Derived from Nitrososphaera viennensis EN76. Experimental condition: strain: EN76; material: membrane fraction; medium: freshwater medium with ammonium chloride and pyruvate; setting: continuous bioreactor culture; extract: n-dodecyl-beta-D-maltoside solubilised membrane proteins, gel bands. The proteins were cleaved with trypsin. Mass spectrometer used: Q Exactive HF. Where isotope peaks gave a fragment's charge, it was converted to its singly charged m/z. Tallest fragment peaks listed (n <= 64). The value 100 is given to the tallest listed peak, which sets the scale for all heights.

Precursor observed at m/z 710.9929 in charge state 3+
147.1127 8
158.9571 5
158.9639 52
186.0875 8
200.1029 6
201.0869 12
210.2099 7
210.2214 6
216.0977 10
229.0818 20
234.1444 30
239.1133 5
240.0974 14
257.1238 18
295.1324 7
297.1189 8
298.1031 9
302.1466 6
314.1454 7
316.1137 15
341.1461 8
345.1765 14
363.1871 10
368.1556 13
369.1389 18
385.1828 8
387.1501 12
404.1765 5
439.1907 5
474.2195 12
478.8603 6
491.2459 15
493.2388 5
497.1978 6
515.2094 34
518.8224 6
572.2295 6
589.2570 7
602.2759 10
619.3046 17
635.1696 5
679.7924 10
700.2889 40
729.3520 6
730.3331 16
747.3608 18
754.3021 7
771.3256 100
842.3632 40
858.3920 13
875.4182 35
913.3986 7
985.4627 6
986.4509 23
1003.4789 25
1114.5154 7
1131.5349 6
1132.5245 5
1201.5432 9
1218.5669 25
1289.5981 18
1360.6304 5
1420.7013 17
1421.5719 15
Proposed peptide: (+26)-SDSAQGQAAASQQQQQQESK [0.90]
Precursor mass error: -0.2 ppm
Intensity explained: 77%
Bonds covered: 18 of 19
Protein: ABC uptake transporter, substrate-binding protein (NVIE_024150, A0A060HND3)
Position in protein: 33-52
Organism: Nitrososphaera viennensis
Observed mass: 2129.957 Da
Peaks accounted for:
147.1127 8 y(1)
158.9571 5 unknown
158.9639 52 unknown
186.0875 8 int. QG
200.1029 6 int. AQ
201.0869 12 a(2)
210.2099 7 unknown
210.2214 6 unknown
216.0977 10 int. SQ
229.0818 20 b(2)
234.1444 30 y(2)
239.1133 5 unknown
240.0974 14 unknown
257.1238 18 int. QQ
295.1324 7 unknown
297.1189 8 unknown
298.1031 9 b(3)-H2O
302.1466 6 unknown
314.1454 7 int. QGQ
316.1137 15 b(3)
341.1461 8 unknown
345.1765 14 y(3)-H2O
363.1871 10 y(3)
368.1556 13 unknown
369.1389 18 b(4)-H2O
385.1828 8 int. QQQ
387.1501 12 b(4)
404.1765 5 unknown
439.1907 5 unknown
474.2195 12 y(4)-NH3
478.8603 6 unknown
491.2459 15 y(4)
493.2388 5 y(8)-H2O++
497.1978 6 b(5)-H2O
515.2094 34 b(5)
518.8224 6 unknown
572.2295 6 b(6)
589.2570 7 unknown
602.2759 10 y(5)-NH3
619.3046 17 y(5)
635.1696 5 unknown
679.7924 10 unknown
700.2889 40 b(7)
729.3520 6 y(6)-H2O
730.3331 16 y(6)-NH3
747.3608 18 y(6)
754.3021 7 b(8)-NH3
771.3256 100 b(8)
842.3632 40 b(9)
858.3920 13 y(7)-NH3
875.4182 35 y(7)
913.3986 7 b(10)
985.4627 6 y(8)-H2O
986.4509 23 y(8)-NH3
1003.4789 25 y(8)
1114.5154 7 y(9)-NH3
1131.5349 6 y(9)
1132.5245 5 unknown
1201.5432 9 y(10)-NH3
1218.5669 25 y(10)
1289.5981 18 y(11)
1360.6304 5 unknown
1420.7013 17 unknown
1421.5719 15 unknown